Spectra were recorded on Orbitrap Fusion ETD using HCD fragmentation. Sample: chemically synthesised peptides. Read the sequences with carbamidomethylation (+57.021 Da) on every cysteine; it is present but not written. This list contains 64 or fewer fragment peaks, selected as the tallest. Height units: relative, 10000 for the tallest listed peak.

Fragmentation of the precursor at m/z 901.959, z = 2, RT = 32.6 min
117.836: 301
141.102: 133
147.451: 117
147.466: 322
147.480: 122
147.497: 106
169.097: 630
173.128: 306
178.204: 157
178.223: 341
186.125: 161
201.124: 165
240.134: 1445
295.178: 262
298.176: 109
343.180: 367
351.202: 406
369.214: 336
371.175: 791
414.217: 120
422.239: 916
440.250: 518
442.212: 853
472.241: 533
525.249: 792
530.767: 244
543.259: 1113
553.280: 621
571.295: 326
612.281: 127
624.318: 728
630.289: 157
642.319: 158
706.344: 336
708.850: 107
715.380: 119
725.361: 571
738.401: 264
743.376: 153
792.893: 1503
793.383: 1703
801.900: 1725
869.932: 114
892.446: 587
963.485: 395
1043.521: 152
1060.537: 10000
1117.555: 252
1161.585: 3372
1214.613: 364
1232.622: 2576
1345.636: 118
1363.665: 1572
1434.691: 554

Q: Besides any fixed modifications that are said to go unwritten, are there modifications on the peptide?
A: No, there is none to report.

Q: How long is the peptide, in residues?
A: Residues: 19.

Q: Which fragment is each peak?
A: internal PA-CO 141.10 | internal PA 169.10 | a2 173.13 | b2 201.12 | internal PAA 240.13 | b3 298.18 | b4-H2O 351.20 | b4 369.21 | internal PAAM 371.18 | b5-H2O 422.24 | b5 440.25 | internal PAAMA 442.21 | y11(2+) 530.77 | internal PAAMAT 543.26 | b6-H2O 553.28 | b6 571.30 | b7-H2O 624.32 | b7 642.32 | y7 706.34 | y15-H2O(2+) 708.85 | a8 715.38 | b8-H2O 725.36 | b8 743.38 | y17-H2O(2+) 792.89 | y8 793.38 | y17(2+) 801.90 | y9 892.45 | y10 963.49 | y11-NH3 1043.52 | y11 1060.54 | y12 1161.59 | y13-H2O 1214.61 | y13 1232.62 | y14-H2O 1345.64 | y14 1363.67 | y15 1434.69

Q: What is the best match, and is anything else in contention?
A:
  SLPAAMATPAVSGSNSVSR | high

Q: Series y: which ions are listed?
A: y7, y8, y9, y10, y11, y12, y13, y14, y15 and y17.

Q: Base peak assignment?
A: m/z 1060.537 is due to y11, that is, the last 11 residues (PAVSGSNSVSR), charge 1+.

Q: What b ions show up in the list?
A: b2, b3, b4, b5, b6, b7 and b8.

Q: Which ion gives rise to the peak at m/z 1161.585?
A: mz=1161.585; ion=y12; description=the last 12 residues (TPAVSGSNSVSR), charge 1+